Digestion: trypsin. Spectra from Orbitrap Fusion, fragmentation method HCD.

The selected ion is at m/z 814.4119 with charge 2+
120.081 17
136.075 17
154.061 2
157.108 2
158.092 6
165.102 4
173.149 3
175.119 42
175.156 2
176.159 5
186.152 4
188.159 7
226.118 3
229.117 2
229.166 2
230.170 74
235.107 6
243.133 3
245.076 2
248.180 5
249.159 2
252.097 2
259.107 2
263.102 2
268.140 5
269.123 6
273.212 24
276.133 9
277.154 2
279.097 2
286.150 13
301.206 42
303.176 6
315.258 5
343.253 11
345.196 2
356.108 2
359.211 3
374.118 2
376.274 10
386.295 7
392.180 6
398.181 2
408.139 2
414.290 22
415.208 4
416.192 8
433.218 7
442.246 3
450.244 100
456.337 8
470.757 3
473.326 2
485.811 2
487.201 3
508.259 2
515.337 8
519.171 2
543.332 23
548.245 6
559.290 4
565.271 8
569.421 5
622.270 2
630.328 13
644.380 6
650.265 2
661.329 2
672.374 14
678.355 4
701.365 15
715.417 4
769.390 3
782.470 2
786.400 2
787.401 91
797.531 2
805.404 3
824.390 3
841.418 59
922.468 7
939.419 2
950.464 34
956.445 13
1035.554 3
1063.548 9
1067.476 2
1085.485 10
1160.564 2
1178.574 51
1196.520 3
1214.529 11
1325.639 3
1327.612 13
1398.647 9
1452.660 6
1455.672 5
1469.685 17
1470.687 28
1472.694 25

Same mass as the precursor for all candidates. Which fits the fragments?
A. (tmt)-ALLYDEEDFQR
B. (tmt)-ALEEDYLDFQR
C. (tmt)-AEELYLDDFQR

Chosen: B ((tmt)-ALEEDYLDFQR). Count the b and y ions that match: 11 for A, 19 for B and 12 for C.

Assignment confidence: firm, 99%
Ions assigned:
m/z 175.12: y1+
m/z 303.18: y2+
m/z 450.24: y3+
m/z 565.27: y4+
m/z 678.36: y5+
m/z 841.42: y6+
m/z 956.45: y7+
m/z 1085.49: y8+
m/z 1214.53: y9+
m/z 1327.61: y10+
m/z 301.21: b1+
m/z 414.29: b2+
m/z 543.33: b3+
m/z 672.37: b4+
m/z 787.40: b5+
m/z 950.46: b6+
m/z 1063.55: b7+
m/z 1178.57: b8+
m/z 1325.64: b9+
m/z 157.11: y1-H2O+
m/z 158.09: y1-NH3+
m/z 286.15: y2-NH3+
m/z 433.22: y3-NH3+
m/z 548.25: y4-NH3+
m/z 661.33: y5-NH3+
m/z 824.39: y6-NH3+
m/z 939.42: y7-NH3+
m/z 1067.48: y8-H2O+
m/z 1196.52: y9-H2O+
m/z 769.39: b5-H2O+
m/z 1160.56: b8-H2O+
m/z 273.21: a1+
m/z 386.30: a2+
m/z 515.34: a3+
m/z 644.38: a4+
m/z 922.47: a6+
m/z 1035.55: a7+
m/z 805.40: prec-H2O++
m/z 229.12: int(LD)
m/z 235.11: int(DF-CO)
m/z 243.13: int(LE)
m/z 245.08: int(ED)
m/z 249.16: int(YL-CO)
m/z 263.10: int(DF)
m/z 276.13: int(FQ)
m/z 277.15: int(YL)
m/z 279.10: int(DY)
m/z 356.11: int(EED-H2O)
m/z 374.12: int(EED)
m/z 392.18: int(DYL)
m/z 408.14: int(EDY)
m/z 487.20: int(LEED)
m/z 120.08: immonium F
m/z 136.08: immonium Y
m/z 230.17: intact tag